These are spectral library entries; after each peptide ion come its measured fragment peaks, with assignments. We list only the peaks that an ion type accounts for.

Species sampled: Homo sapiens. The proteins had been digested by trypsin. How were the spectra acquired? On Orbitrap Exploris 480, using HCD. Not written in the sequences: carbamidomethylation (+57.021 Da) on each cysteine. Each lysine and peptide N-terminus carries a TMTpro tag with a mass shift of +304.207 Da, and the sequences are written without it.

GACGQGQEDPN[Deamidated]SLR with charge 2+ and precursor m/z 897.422
(158.0921, 2) "y1-NH3"; (175.1186, 11) "y1"; (305.2136, 2) "whole tag"; (362.2352, 5) "b1"; (375.2343, 30) "y3"; (405.2772, 2) "a2"; (433.2730, 4) "b2"; (473.2331, 2) "y4-NH3";
(565.3076, 2) "a3"; (569.3027, 2) "y5-H2O"; (570.2856, 5) "y5-NH3"; (587.3134, 100) "y5"; (593.3022, 5) "b3"; (650.3240, 3) "b4"; (685.3137, 2) "y6-NH3"; (702.3391, 4) "y6";
(750.3860, 2) "a5"; (778.3815, 7) "b5"; (835.4022, 2) "b6"; (888.4139, 2) "parent-H2O 2+"; (888.9122, 3) "parent-NH3 2+"; (963.4625, 4) "b7"; (1016.4630, 4) "y9"; (1092.5046, 6) "b8";
(1201.5444, 3) "y11"; (1207.5317, 23) "b9"; (1361.5765, 3) "y12"; (1419.6093, 3) "b11"; (1432.6035, 2) "y13"
Estimated confidence: confident, 99%

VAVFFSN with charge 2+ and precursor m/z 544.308
(120.0806, 100) "immonium F"; (171.1143, 1) "internal-AV"; (202.0824, 3) "y2-H2O"; (203.0659, 17) "y2-NH3"; (207.1127, 3) "internal-FS-CO"; (220.0924, 22) "y2"; (235.1075, 3) "internal-FS"; (305.2141, 4) "whole tag";
(349.1503, 2) "y3-H2O"; (367.1602, 1) "y3"; (376.2881, 6) "a1"; (404.2820, 17) "b1"; (475.3191, 35) "b2"; (546.3929, 6) "a3"; (574.3874, 51) "b3"; (693.4578, 7) "a4";
(721.4558, 41) "b4"; (840.5252, 2) "a5"; (868.5266, 4) "b5"
Estimated confidence: fairly confident, 95%